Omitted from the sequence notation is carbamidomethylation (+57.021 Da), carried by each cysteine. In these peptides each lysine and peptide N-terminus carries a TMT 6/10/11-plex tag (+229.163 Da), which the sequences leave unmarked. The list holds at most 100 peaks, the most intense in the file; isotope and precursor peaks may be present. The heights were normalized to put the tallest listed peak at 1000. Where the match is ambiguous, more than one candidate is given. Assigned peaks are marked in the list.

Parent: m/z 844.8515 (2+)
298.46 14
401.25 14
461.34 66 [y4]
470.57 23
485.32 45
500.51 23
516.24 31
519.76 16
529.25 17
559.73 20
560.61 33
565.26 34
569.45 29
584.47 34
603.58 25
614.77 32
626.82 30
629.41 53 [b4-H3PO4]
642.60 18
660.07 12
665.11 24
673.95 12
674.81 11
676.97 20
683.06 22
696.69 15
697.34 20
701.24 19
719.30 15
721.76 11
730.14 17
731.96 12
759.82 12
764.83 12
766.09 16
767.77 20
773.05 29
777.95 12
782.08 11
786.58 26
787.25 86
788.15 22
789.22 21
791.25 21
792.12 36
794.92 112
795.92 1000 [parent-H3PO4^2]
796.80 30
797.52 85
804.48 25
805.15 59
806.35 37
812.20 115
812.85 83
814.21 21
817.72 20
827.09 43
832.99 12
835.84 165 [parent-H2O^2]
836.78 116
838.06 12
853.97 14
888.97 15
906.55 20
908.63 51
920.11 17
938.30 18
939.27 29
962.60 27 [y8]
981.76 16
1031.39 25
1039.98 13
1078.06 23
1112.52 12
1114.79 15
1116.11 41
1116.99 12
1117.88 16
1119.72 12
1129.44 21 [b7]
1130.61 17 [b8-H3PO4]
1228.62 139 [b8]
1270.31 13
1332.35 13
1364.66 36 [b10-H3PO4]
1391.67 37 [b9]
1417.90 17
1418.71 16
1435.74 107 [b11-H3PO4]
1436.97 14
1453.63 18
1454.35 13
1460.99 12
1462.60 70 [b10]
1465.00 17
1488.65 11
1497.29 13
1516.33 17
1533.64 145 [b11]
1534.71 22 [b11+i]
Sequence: ES(ph)NSNQCVYAAH (65%) / ESNS(ph)NQCVYAAH (30%)
Neutral mass: 1687.688 Da

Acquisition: The specimen is from Mus musculus. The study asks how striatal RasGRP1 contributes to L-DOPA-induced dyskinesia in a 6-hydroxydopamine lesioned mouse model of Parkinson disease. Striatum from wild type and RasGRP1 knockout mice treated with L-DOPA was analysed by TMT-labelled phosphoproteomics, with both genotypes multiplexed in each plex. Sample conditions: material: striatum; treatment: L-DOPA; extract: phosphopeptide enrichment (Fe-NTA). Proteolytic enzyme: trypsin. The mass spectrometer used was Orbitrap Fusion, with CID as the fragmentation method. Fragment m/z values are accurate only to about 0.5.